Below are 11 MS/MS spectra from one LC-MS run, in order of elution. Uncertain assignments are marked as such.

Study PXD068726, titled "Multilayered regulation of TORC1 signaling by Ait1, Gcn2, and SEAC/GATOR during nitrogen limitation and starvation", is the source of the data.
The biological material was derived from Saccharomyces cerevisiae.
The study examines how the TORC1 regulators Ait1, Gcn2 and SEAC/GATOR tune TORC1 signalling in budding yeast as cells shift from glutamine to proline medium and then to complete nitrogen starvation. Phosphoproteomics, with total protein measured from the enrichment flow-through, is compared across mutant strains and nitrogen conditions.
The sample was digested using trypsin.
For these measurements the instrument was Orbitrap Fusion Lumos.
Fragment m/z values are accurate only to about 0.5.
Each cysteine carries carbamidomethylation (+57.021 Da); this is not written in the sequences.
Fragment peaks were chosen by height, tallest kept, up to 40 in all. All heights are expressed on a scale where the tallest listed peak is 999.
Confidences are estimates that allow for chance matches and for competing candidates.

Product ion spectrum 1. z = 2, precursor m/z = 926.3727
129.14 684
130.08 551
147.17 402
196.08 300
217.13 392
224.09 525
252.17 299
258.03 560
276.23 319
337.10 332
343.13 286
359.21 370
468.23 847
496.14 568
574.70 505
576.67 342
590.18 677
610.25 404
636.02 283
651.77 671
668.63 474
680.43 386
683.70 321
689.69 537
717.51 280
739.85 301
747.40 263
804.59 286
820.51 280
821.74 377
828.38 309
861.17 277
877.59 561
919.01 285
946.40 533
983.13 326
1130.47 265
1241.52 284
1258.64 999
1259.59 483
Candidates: {"MLNHPSQGS[Phospho]DDAQDEK": "85%", "MLNHPS[Phospho]QGSDDAQDEK": "15%"}
Calculated monoisotopic mass: 1850.7142 Da; Mass error: +9.0 ppm; Order not fixed by the main ion series: L2-N3, P5-S6, Q7-S9, A12-D14
Peak annotations for the leading candidate: 1258.64 [y12-H3PO4] | 129.14 [y1-H2O] | 590.18 [y5] | 496.14 [b4] | 877.59 [precursor-H3PO4(2+)] | 946.40 [y9-H3PO4] | 147.17 [y1] | 217.13 [a2] | 680.43 [b6] | 359.21 [b3] | 276.23 [y2] | 739.85 [b14-H3PO4(2+)] | 804.59 [y14(2+) or b15-H3PO4(2+)] | 1241.52 [y11-H2O] | 820.51 [y7] | 861.17 [y15(2+)] | 1130.47 [b10-NH3] | 747.40 [y13(2+)]

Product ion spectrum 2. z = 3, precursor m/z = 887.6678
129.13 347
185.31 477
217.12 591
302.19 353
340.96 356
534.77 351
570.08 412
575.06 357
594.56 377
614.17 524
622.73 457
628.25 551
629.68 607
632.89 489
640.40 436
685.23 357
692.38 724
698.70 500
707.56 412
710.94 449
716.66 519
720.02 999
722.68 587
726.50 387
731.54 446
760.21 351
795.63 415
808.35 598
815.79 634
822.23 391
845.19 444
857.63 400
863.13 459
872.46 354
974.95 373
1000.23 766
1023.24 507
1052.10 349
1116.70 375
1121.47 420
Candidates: {"FS[Phospho]AGSGSESHTESSRSDDEDS[Phospho]QAK": "15%", "FSAGSGSESHTESS[Phospho]RSDDEDS[Phospho]QAK": "5%", "FSAGSGSESHTESSRS[Phospho]DDEDS[Phospho]QAK": "5%", "FSAGSGSESHTES[Phospho]SRSDDEDS[Phospho]QAK": "5%"}
Peak annotations for the leading candidate: 692.38 [y18(3+)] | 629.68 [b12(2+)] | 217.12 [b2-H3PO4] | 628.25 [y5] | 716.66 [b14(2+)] | 872.46 [y7] | 129.13 [y1-H2O]

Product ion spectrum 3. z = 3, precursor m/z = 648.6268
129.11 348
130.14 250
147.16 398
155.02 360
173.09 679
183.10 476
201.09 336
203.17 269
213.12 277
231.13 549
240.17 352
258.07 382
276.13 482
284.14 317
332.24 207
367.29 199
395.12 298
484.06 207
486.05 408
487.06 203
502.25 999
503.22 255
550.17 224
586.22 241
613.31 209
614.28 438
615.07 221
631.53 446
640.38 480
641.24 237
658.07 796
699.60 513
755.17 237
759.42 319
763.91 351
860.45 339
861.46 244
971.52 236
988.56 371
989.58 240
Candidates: {"EATETSS[Phospho]AVQTKEPEEK": "75%", "EATETS[Phospho]SAVQTKEPEEK": "20%"}
Peak annotations for the leading candidate: 502.25 [y4] | 173.09 [a2] | 276.13 [y2] | 183.10 [b2-H2O] | 614.28 [y11-H3PO4(2+) or y5-NH3] | 147.16 [y1] | 988.56 [y8] | 129.11 [y1-H2O] | 860.45 [y7] | 201.09 [b2] | 759.42 [y6] | 284.14 [b3-H2O] | 203.17 [y3(2+)] | 503.22 [y4+i] | 989.58 [y8+i] | 971.52 [y8-NH3] | 613.31 [y5-H2O]

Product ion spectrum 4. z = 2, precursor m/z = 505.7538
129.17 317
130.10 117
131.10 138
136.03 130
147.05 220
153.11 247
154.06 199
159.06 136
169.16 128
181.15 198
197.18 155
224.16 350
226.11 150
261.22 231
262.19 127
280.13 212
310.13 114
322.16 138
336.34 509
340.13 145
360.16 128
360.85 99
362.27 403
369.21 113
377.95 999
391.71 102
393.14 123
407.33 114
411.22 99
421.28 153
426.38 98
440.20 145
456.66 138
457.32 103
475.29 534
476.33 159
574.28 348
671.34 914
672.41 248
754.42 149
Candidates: {"AST[Phospho]PVLTNK": "98%"}
Calculated monoisotopic mass: 1009.4845 Da; Mass error: +8.4 ppm; Order not fixed by the main ion series: A1-S2
Peak annotations: 377.95 [y7-H3PO4(2+)] | 671.34 [y6] | 475.29 [y4] | 336.34 [y6(2+)] | 362.27 [y3] | 574.28 [y5] | 129.17 [y1-H2O] | 672.41 [y6+i] | 261.22 [y2] | 147.05 [y1] | 476.33 [y4+i] | 754.42 [y7-H3PO4] | 340.13 [b3] | 322.16 [b3-H2O] | 131.10 [a2] | 159.06 [b2]

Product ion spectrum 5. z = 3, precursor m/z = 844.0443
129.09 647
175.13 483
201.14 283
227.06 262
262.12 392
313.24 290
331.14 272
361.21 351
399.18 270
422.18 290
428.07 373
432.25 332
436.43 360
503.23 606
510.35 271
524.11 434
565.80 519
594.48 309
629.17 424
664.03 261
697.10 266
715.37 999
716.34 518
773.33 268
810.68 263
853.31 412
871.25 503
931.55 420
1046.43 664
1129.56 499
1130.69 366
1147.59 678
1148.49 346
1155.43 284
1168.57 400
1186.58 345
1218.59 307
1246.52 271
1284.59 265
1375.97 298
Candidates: {"RIEETSTNDTVEGESS[Phospho]PDAAVSR": "85%", "RIEETSTNDTVEGES[Phospho]SPDAAVSR": "10%"}
Calculated monoisotopic mass: 2529.0868 Da; Mass error: +9.6 ppm; Order not fixed by the main ion series: R1-E3, E4-T5, S6-N8, G13-S16, P17-D18
Peak annotations for the leading candidate: 715.37 [y7] | 1147.59 [b10] | 1046.43 [b9] | 129.09 [a1] | 503.23 [y5] | 1129.56 [b22-H3PO4(2+) or b10-H2O] | 175.13 [y1] | 629.17 [b5] | 931.55 [b8] | 262.12 [y2] | 436.43 [y9-H3PO4(2+)] | 361.21 [y3] | 1148.49 [b10+i] | 432.25 [y4] | 1155.43 [y11] | 510.35 [b4-H2O] | 1246.52 [b11] | 399.18 [b3] | 773.33 [b14-NH3(2+)] | 1284.59 [y12]

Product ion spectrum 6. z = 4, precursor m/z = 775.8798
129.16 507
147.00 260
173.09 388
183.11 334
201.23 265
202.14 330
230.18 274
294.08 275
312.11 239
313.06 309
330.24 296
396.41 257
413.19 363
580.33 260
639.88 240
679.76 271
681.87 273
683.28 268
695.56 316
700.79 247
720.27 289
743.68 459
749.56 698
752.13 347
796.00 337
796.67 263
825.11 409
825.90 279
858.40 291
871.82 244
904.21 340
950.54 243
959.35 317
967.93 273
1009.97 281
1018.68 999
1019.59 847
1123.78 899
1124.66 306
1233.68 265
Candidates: {"NSQTVSGT[Phospho]PITQTESKKEENETISNVAK": "35%", "NSQTVS[Phospho]GTPITQTESKKEENETISNVAK": "30%", "NSQT[Phospho]VSGTPITQTESKKEENETISNVAK": "20%"}
Peak annotations for the leading candidate: 1018.68 [y18(2+)] | 1123.78 [y20(2+)] | 749.56 [y20(3+)] | 129.16 [y1-H2O] | 413.19 [y4-H2O or b4-H2O] | 904.21 [y16(2+)] | 202.14 [b2] | 330.24 [b3] | 1009.97 [y18-NH3(2+) or y18-H2O(2+)] | 967.93 [y17(2+)] | 679.76 [y18(3+)] | 201.23 [y2-NH3] | 1233.68 [y11] | 147.00 [y1] | 639.88 [y17-H2O(3+)] | 312.11 [b3-H2O]

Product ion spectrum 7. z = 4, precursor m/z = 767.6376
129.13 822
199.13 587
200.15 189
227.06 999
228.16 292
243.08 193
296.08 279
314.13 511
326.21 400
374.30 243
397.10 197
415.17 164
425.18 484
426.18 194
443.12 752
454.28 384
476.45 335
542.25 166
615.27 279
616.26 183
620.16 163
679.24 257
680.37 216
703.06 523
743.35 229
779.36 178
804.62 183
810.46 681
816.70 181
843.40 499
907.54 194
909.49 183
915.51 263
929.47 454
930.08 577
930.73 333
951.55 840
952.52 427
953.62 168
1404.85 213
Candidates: {"[Acetyl]-S[Phospho]DSEVNQEAKPEVKPEVKPETHINLK": "45%", "[Acetyl]-SDS[Phospho]EVNQEAKPEVKPEVKPETHINLK": "45%"}
Peak annotations for the leading candidate: 227.06 [b2-H3PO4] | 951.55 [y8] | 129.13 [y1-H2O] | 443.12 [b4-H3PO4] | 810.46 [y21(3+)] | 703.06 [y12(2+)] | 314.13 [b3-H3PO4] | 843.40 [y22(3+)] | 929.47 [y16(2+)] | 952.52 [y8+i] | 476.45 [y8(2+)] | 915.51 [y24(3+)] | 374.30 [y3] | 743.35 [precursor-H3PO4(4+)] | 1404.85 [y12 or b24(2+)] | 243.08 [y2-NH3] | 909.49 [y24-H2O(3+) or y24-NH3(3+)] | 816.70 [y14(2+)] | 542.25 [b5-H3PO4] | 620.16 [y16(3+)]

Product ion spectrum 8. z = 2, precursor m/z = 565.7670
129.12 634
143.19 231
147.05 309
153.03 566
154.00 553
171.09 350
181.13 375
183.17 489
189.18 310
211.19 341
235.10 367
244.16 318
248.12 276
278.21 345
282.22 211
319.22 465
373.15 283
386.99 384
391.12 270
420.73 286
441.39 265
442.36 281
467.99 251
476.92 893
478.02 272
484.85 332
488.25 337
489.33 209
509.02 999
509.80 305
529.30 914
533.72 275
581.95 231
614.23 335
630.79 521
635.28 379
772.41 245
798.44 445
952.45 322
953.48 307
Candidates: {"SM[Oxidation]S[Phospho]SLPIATK": "75%", "SM[Oxidation]SS[Phospho]LPIATK": "25%"}
Peak annotations for the leading candidate: 529.30 [y5] | 129.12 [y1-H2O] | 319.22 [y3] | 798.44 [y8-H3PO4] | 235.10 [b2] | 147.05 [y1] | 248.12 [y2] | 391.12 [b4-H3PO4]

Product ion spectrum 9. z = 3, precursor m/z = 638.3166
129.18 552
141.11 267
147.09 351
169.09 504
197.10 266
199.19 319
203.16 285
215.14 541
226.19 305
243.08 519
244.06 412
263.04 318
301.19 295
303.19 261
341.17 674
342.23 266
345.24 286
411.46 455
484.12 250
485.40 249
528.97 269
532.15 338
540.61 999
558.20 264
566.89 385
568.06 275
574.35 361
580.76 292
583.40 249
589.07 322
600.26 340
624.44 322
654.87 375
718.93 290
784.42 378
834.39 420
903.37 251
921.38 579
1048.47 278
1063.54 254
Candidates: {"DDNVRPSPIS[Phospho]PSINPPK": "75%", "DDNVRPSPISPS[Phospho]INPPK": "15%", "DDNVRPS[Phospho]PISPSINPPK": "5%"}
Peak annotations for the leading candidate: 341.17 [y3] | 129.18 [y1-H2O] | 784.42 [b7] | 147.09 [y1] | 600.26 [b5] | 532.15 [b10-H3PO4(2+)] | 624.44 [b12-H3PO4(2+)] | 226.19 [y2-H2O] | 580.76 [b11-H3PO4(2+)] | 203.16 [a2] | 1063.54 [b10-H3PO4]

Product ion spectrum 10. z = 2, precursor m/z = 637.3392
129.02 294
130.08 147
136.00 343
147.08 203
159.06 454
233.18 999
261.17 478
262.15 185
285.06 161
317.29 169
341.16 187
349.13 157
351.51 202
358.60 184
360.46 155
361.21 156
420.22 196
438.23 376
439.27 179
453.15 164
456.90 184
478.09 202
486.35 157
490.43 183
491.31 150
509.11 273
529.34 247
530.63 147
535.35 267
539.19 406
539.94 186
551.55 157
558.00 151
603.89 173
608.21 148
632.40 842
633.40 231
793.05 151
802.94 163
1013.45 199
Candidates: {"LFIST[Phospho]PPPPPK": "65%", "LFIS[Phospho]TPPPPPK": "35%"}
Peak annotations for the leading candidate: 233.18 [a2] | 632.40 [y6] | 261.17 [b2] | 438.23 [y4] | 129.02 [y1-H2O] | 535.35 [y5] | 633.40 [y6+i] | 147.08 [y1] | 1013.45 [y9] | 420.22 [y4-H2O] | 341.16 [y3]

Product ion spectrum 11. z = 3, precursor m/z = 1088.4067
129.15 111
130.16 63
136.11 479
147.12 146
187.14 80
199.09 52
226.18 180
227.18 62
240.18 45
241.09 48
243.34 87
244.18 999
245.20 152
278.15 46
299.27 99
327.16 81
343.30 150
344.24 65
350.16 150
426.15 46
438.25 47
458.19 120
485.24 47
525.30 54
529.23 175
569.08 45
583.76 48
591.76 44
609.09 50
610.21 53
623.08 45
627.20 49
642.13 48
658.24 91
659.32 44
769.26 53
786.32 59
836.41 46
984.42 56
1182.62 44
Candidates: {"GEYYNQDNNDGLEEDES[Phospho]ES[Phospho]EQEADVPK": "80%", "GEYY[Phospho]NQDNNDGLEEDESES[Phospho]EQEADVPK": "5%"}
Peak annotations for the leading candidate: 244.18 [y2] | 136.11 [imm. Y] | 226.18 [y2-H2O] | 529.23 [y5] | 343.30 [y3] | 350.16 [b3] | 147.12 [y1] | 458.19 [y4] | 129.15 [y1-H2O] | 658.24 [y6] | 187.14 [b2] | 786.32 [y7] | 610.21 [b5-NH3] | 627.20 [b5] | 485.24 [a4] | 659.32 [y6+i]